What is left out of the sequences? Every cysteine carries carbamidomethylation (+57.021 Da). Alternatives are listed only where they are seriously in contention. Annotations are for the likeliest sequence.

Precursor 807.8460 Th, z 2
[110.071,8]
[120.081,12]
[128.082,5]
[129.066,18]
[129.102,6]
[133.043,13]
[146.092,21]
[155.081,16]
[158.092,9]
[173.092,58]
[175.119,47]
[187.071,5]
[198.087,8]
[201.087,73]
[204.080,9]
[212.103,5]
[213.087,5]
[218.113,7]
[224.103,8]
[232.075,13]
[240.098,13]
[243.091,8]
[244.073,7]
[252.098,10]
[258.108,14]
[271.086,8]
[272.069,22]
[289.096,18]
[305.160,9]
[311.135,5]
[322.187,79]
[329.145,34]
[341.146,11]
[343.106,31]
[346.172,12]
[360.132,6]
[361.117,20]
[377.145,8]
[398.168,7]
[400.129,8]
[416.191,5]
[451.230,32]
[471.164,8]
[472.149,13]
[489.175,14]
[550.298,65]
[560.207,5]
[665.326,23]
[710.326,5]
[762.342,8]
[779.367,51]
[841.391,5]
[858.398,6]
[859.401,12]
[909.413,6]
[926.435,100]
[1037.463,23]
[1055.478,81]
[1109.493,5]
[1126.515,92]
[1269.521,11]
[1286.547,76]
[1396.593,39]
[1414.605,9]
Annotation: 175.119: y1 +R | 322.187: y2 +F | 451.230: y3 +E | 550.298: y4 +V | 665.326: y5 +D | 779.367: y6 +N | 926.435: y7 +F | 1055.478: y8 +E | 1126.515: y9 +A | 1286.547: y10 +C | 1414.605: y11 +Q | 201.087: b2 +AE | 329.145: b3 +Q | 489.175: b4 +C | 158.092: y1-NH3 | 305.160: y2-NH3 | 762.342: y6-NH3 | 909.413: y7-NH3 | 1037.463: y8-H2O | 1109.493: y9-NH3 | 1269.521: y10-NH3 | 1396.593: y11-H2O | 311.135: b3-H2O | 471.164: b4-H2O | 472.149: b4-NH3 | 173.092: a2 | 204.080: int(CA-CO) | 232.075: int(CA) | 240.098: int(EQ-H2O) | 258.108: int(EQ) | 289.096: int(QC) | 343.106: int(CAE-H2O) | 360.132: int(QCA) | 361.117: int(CAE) | 377.145: int(FND) | 120.081: imm(F) | 133.043: imm(C(cam))
Peptide candidates: {"AEQCAEFNDVEFR": "99%"}
Mods: only the fixed ones; Formula: C68H99N19O25S; Intensity explained: 82%; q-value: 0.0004; Precursor neutral mass: 1613.677 Da; Order not fixed by the main ion series: A1-E2

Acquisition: The study's record names Spodoptera frugiperda and Trichoplusia ni. The sample: strain: Sf21; material: cells; extract: tryptic peptides, high pH reversed-phase prefractionated; method: MaxQuant Andromeda peak list, HCD FTMS. For digestion, trypsin was used. Processing: isotope clusters collapsed and converted to charge 1; other peaks left as measured.